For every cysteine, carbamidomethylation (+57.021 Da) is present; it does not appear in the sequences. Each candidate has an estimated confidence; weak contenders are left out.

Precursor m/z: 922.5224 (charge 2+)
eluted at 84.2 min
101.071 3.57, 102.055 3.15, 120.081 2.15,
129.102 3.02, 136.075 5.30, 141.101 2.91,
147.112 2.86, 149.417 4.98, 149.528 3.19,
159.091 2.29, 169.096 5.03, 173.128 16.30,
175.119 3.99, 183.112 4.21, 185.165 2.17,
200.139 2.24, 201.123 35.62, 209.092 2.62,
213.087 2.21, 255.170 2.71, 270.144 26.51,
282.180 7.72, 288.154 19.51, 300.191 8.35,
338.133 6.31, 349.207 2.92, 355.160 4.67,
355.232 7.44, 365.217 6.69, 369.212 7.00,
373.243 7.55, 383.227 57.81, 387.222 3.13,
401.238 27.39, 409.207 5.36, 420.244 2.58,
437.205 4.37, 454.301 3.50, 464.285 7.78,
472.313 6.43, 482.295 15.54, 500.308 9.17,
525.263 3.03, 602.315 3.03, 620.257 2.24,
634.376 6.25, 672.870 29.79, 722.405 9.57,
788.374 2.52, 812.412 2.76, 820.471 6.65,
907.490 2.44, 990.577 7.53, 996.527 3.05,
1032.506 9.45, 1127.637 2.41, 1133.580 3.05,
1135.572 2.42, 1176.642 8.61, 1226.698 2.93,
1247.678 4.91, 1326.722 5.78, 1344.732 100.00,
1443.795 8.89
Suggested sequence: TVSIVPAGEGLSVTLATTK (confident)
Backbone bonds with an ion: 12 of 18; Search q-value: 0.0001; Neutral mass: 1843.030 Da; Order taken from the database: T1-V2, G8-E9, G10-L11, S12-V13, T14-L15
Identified fragments:
101.071 3.57 = n/a, 102.055 3.15 = imm(E), 120.081 2.15 = n/a,
129.102 3.02 = y(1)-H2O, 136.075 5.30 = n/a, 141.101 2.91 = int(PA-CO),
147.112 2.86 = y(1), 149.417 4.98 = n/a, 149.528 3.19 = n/a,
159.091 2.29 = n/a, 169.096 5.03 = int(PA), 173.128 16.30 = a(2),
175.119 3.99 = n/a, 183.112 4.21 = b(2)-H2O, 185.165 2.17 = n/a,
200.139 2.24 = n/a, 201.123 35.62 = b(2), 209.092 2.62 = n/a,
213.087 2.21 = n/a, 255.170 2.71 = n/a, 270.144 26.51 = b(3)-H2O,
282.180 7.72 = int(VSI-H2O), 288.154 19.51 = b(3), 300.191 8.35 = int(VSI),
338.133 6.31 = n/a, 349.207 2.92 = y(3), 355.160 4.67 = int(PAGE),
355.232 7.44 = n/a, 365.217 6.69 = n/a, 369.212 7.00 = n/a,
373.243 7.55 = a(4), 383.227 57.81 = b(4)-H2O, 387.222 3.13 = int(TLAT),
401.238 27.39 = b(4), 409.207 5.36 = n/a, 420.244 2.58 = y(4),
437.205 4.37 = n/a, 454.301 3.50 = n/a, 464.285 7.78 = n/a,
472.313 6.43 = a(5), 482.295 15.54 = b(5)-H2O, 500.308 9.17 = b(5),
525.263 3.03 = int(PAGEGL), 602.315 3.03 = n/a, 620.257 2.24 = n/a,
634.376 6.25 = y(6), 672.870 29.79 = y(14)++, 722.405 9.57 = y(15)++,
788.374 2.52 = n/a, 812.412 2.76 = n/a, 820.471 6.65 = y(8),
907.490 2.44 = n/a, 990.577 7.53 = y(10), 996.527 3.05 = n/a,
1032.506 9.45 = n/a, 1127.637 2.41 = n/a, 1133.580 3.05 = n/a,
1135.572 2.42 = n/a, 1176.642 8.61 = y(12), 1226.698 2.93 = n/a,
1247.678 4.91 = y(13), 1326.722 5.78 = y(14)-H2O, 1344.732 100.00 = y(14),
1443.795 8.89 = y(15)

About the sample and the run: In terms of species, the sample is from Marchantia polymorpha. Protease: trypsin. The instrument was Q Exactive Plus, and the fragmentation method was HCD.